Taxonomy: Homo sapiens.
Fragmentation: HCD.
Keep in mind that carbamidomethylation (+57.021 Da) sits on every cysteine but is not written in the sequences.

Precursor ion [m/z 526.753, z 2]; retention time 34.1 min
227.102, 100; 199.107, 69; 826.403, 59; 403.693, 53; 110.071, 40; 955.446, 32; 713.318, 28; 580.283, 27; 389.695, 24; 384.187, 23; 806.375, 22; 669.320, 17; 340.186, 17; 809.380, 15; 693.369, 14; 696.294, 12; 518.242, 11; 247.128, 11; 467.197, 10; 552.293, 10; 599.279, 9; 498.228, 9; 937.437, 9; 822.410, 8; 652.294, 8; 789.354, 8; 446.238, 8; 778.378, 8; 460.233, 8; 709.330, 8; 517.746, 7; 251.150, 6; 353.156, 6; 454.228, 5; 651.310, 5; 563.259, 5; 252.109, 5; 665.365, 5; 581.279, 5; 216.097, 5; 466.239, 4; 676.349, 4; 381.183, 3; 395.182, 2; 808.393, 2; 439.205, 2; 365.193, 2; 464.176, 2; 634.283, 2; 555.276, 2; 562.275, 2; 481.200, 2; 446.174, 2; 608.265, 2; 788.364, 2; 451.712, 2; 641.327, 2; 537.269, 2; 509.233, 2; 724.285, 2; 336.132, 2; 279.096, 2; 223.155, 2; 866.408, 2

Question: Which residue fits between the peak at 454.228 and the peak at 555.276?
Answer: The match is threonine (T): gap 101.048, residue mass 101.048.

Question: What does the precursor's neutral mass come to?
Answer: The expression (m/z − 1.00728) × 2 evaluates to 1051.491 Da.

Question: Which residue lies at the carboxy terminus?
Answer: It is aspartate (D).

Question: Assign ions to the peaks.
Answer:
* 247.13 = y2+
* 384.19 = y3+
* 498.23 = y4+
* 599.28 = y5+
* 713.32 = y6+
* 826.40 = y7+
* 955.45 = y8+
* 227.10 = b2+
* 340.19 = b3+
* 454.23 = b4+
* 555.28 = b5+
* 669.32 = b6+
* 806.38 = b7+
* 403.69 = b7++
* 460.23 = b8++
* 481.20 = y4-NH3+
* 696.29 = y6-NH3+
* 808.39 = y7-H2O+
* 809.38 = y7-NH3+
* 937.44 = y8-H2O+
* 537.27 = b5-H2O+
* 651.31 = b6-H2O+
* 652.29 = b6-NH3+
* 788.36 = b7-H2O+
* 789.35 = b7-NH3+
* 395.18 = b7-NH3++
* 199.11 = a2+
* 641.33 = a6+
* 778.38 = a7+
* 517.75 = parent-H2O++
* 518.24 = parent-NH3++
* 216.10 = internal NT
* 223.16 = internal HL-CO
* 251.15 = internal HL
* 252.11 = internal NH
* 353.16 = internal TNH
* 365.19 = internal NHL
* 466.24 = internal TNHL
* 467.20 = internal NTNH
* 110.07 = imm(H)

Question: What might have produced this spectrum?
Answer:
  PEINTNHLD (prob. 99%)